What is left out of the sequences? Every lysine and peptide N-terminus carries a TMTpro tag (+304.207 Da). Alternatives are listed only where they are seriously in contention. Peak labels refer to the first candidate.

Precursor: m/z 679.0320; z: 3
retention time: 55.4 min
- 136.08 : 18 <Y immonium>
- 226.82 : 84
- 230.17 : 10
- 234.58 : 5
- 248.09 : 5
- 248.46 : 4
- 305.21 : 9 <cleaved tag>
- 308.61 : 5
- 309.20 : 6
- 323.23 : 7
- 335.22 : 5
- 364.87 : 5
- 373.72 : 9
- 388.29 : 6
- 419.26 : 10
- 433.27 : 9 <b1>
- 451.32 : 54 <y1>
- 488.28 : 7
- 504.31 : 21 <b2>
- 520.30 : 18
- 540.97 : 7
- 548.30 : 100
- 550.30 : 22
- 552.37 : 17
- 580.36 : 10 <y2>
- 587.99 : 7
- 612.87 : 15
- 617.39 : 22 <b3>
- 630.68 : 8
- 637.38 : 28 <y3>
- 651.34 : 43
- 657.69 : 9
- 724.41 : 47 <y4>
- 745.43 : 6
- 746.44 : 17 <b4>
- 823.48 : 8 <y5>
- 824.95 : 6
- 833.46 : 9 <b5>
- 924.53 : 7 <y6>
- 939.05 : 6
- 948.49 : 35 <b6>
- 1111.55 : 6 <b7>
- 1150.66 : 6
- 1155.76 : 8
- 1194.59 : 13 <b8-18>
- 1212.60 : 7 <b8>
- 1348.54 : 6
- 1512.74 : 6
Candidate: QALESDYTVSGEK
Confidence in the match: 0.99
Mods: only the fixed ones; Precursor mass error: -1.2 ppm; Explained intensity: 41%; Backbone bonds with an ion: 12 of 12; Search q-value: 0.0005; Species: Bdellovibrio bacteriovorus; Measured neutral mass: 2034.074 Da

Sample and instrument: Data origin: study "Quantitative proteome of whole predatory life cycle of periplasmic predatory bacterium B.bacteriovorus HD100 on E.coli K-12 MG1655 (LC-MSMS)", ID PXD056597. The origin of the sample is Bdellovibrio bacteriovorus HD100. Sample conditions: strain: HD100 and K-12 MG1655; material: cell pellet; genotype: wild type; medium: Ca/HEPES buffer. Cleaved with trypsin. Mass spectrometer: Orbitrap Fusion Lumos.